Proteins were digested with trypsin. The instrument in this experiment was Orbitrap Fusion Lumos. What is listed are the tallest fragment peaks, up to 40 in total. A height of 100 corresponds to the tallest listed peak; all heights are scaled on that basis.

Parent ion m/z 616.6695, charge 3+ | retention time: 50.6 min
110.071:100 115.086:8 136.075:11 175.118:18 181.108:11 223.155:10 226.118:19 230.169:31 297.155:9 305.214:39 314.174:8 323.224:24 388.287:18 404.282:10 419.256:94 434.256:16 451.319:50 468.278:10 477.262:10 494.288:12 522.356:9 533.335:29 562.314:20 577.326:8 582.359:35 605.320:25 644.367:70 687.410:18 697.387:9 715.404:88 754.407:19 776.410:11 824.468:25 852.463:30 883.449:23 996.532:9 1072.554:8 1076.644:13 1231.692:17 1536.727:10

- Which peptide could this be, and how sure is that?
  #1 [TMTpro]-NPQAHIEGN[Deamidated]MK[TMTpro] [firm, 99%]

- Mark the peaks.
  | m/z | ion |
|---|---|
| 110.071 | imm(H) |
| 226.118 | int(PQ) |
| 297.155 | int(PQA) |
| 305.214 | cleaved tag |
| 419.256 | b1 |
| 451.319 | y1 |
| 582.359 | y2 |
| 644.367 | b3 |
| 687.410 | a4 |
| 697.387 | y3 |
| 715.404 | b4 |
| 754.407 | y4 |
| 824.468 | a5 |
| 852.463 | b5 |
| 883.449 | y5 |
| 996.532 | y6 |

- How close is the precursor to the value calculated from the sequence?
  The calculated m/z equals 616.6692; accordingly, the error equals +0.5 ppm.

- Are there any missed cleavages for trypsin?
  No missed sites.

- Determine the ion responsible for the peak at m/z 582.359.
  Identity of m/z 582.359: y2 - the last 2 residues (MK), charge 1+.